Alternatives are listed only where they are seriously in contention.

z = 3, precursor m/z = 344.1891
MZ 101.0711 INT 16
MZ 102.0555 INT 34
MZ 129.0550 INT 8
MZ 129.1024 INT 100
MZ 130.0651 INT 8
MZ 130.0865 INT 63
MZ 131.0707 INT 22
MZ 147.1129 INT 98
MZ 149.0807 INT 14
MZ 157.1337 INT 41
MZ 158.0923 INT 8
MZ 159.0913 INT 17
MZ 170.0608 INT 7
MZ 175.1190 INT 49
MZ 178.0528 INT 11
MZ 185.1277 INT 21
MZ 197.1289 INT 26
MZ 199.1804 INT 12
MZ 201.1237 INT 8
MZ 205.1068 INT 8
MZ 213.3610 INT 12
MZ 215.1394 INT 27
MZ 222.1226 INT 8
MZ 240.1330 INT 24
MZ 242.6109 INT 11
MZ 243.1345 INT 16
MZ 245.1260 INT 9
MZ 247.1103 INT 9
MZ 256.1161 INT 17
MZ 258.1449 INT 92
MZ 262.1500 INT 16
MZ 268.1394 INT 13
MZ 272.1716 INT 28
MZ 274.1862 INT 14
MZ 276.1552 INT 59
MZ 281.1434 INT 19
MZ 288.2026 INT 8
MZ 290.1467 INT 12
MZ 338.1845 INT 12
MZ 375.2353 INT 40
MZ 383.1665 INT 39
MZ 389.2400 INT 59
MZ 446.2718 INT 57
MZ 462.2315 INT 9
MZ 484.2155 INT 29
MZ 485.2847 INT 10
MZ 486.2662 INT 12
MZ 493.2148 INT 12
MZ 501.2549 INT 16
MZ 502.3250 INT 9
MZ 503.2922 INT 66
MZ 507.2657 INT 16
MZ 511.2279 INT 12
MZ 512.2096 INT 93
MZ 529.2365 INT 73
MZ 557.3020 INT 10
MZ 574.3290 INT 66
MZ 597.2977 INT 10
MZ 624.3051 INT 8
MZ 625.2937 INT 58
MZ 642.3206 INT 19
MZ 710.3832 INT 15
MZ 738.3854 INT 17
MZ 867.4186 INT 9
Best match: QITNANELK
ID confidence: uncertain, 60%
Other contenders: QITNANLEK [outside chance, 30%]; EIRNELEK [outside chance, 5%]
Precursor neutral mass: 1029.545 Da
Assigned peaks, taking the likeliest candidate:
MZ 101.0711 INT 16 a(1)
MZ 102.0555 INT 34 Imm-E
MZ 129.0550 INT 8 ?
MZ 129.1024 INT 100 y(1)-H2O
MZ 130.0651 INT 8 ?
MZ 130.0865 INT 63 y(1)-NH3
MZ 131.0707 INT 22 ?
MZ 147.1129 INT 98 y(1)
MZ 149.0807 INT 14 ?
MZ 157.1337 INT 41 ?
MZ 158.0923 INT 8 ?
MZ 159.0913 INT 17 ?
MZ 170.0608 INT 7 ?
MZ 175.1190 INT 49 ?
MZ 178.0528 INT 11 ?
MZ 185.1277 INT 21 ?
MZ 197.1289 INT 26 ?
MZ 199.1804 INT 12 ?
MZ 201.1237 INT 8 ?
MZ 205.1068 INT 8 ?
MZ 213.3610 INT 12 ?
MZ 215.1394 INT 27 ?
MZ 222.1226 INT 8 ?
MZ 240.1330 INT 24 ?
MZ 242.6109 INT 11 ?
MZ 243.1345 INT 16 ?
MZ 245.1260 INT 9 ?
MZ 247.1103 INT 9 ?
MZ 256.1161 INT 17 ?
MZ 258.1449 INT 92 ?
MZ 262.1500 INT 16 ?
MZ 268.1394 INT 13 ?
MZ 272.1716 INT 28 ?
MZ 274.1862 INT 14 ?
MZ 276.1552 INT 59 ?
MZ 281.1434 INT 19 ?
MZ 288.2026 INT 8 ?
MZ 290.1467 INT 12 ?
MZ 338.1845 INT 12 precursor-H2O+++
MZ 375.2353 INT 40 ?
MZ 383.1665 INT 39 ?
MZ 389.2400 INT 59 y(3)
MZ 446.2718 INT 57 ?
MZ 462.2315 INT 9 ?
MZ 484.2155 INT 29 ?
MZ 485.2847 INT 10 ?
MZ 486.2662 INT 12 ?
MZ 493.2148 INT 12 ?
MZ 501.2549 INT 16 ?
MZ 502.3250 INT 9 ?
MZ 503.2922 INT 66 ?
MZ 507.2657 INT 16 ?
MZ 511.2279 INT 12 ?
MZ 512.2096 INT 93 ?
MZ 529.2365 INT 73 ?
MZ 557.3020 INT 10 ?
MZ 574.3290 INT 66 ?
MZ 597.2977 INT 10 ?
MZ 624.3051 INT 8 b(6)-H2O
MZ 625.2937 INT 58 b(6)-NH3
MZ 642.3206 INT 19 b(6)
MZ 710.3832 INT 15 ?
MZ 738.3854 INT 17 ?
MZ 867.4186 INT 9 b(8)-NH3

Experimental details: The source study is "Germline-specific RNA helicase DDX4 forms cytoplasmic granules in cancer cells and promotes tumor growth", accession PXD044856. Sample: Homo sapiens. Digested with trypsin. Instrument: LTQ Orbitrap Elite; fragmentation: HCD.